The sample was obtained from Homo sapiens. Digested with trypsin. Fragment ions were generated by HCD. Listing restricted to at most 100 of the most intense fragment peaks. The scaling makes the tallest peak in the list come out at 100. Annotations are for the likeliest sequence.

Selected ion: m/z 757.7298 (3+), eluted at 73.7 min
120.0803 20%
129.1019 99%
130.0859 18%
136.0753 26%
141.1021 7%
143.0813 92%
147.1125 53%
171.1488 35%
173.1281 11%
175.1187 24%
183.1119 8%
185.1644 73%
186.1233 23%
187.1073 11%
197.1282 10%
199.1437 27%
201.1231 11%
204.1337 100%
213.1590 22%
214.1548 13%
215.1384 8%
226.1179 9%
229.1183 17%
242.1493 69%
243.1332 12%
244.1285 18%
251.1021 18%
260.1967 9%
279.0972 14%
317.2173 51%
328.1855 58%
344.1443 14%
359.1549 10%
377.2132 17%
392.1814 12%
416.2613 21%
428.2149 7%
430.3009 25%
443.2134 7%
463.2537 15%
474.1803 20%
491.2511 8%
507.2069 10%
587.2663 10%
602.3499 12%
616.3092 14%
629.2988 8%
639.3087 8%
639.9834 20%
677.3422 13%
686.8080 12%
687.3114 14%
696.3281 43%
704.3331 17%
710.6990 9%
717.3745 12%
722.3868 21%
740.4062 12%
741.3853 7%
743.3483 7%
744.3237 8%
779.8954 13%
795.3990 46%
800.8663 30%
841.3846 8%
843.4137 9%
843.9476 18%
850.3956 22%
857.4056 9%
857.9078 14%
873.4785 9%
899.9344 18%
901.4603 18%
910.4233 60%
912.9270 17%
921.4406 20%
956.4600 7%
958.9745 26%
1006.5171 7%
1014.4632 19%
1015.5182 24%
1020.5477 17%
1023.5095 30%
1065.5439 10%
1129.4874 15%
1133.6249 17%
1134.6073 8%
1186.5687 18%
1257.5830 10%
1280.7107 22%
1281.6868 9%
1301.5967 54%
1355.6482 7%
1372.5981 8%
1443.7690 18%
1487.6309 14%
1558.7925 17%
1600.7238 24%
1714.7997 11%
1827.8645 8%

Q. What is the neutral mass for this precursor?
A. In daltons, 2270.168, from (m/z − 1.00728) × 3.

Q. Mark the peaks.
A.
m/z 120.0803: immonium F
m/z 129.1019: y1-H2O
m/z 130.0859: y1-NH3
m/z 136.0753: immonium Y
m/z 143.0813: b1
m/z 147.1125: y1
m/z 186.1233: y2-H2O
m/z 187.1073: y2-NH3
m/z 204.1337: y2
m/z 214.1548: a2
m/z 242.1493: b2
m/z 317.2173: y3
m/z 328.1855: int VLD
m/z 344.1443: int LDD
m/z 359.1549: int DDK
m/z 430.3009: y4
m/z 443.2134: int VLDD
m/z 474.1803: int DDKD
m/z 602.3499: y6
m/z 677.3422: y17^3
m/z 717.3745: y7
m/z 722.3868: y12^2
m/z 779.8954: y13^2
m/z 843.9476: y14^2
m/z 873.4785: y8
m/z 901.4603: y15^2
m/z 912.9270: b15-NH3^2
m/z 921.4406: b15^2
m/z 958.9745: y16^2
m/z 1006.5171: y17-H2O^2
m/z 1015.5182: y17^2
m/z 1020.5477: y9
m/z 1133.6249: y10
m/z 1280.7107: y11
m/z 1443.7690: y12
m/z 1558.7925: y13

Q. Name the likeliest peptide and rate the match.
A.
1. (carb)-VVLDDKDYFLFRDGDILGK | confident, 99%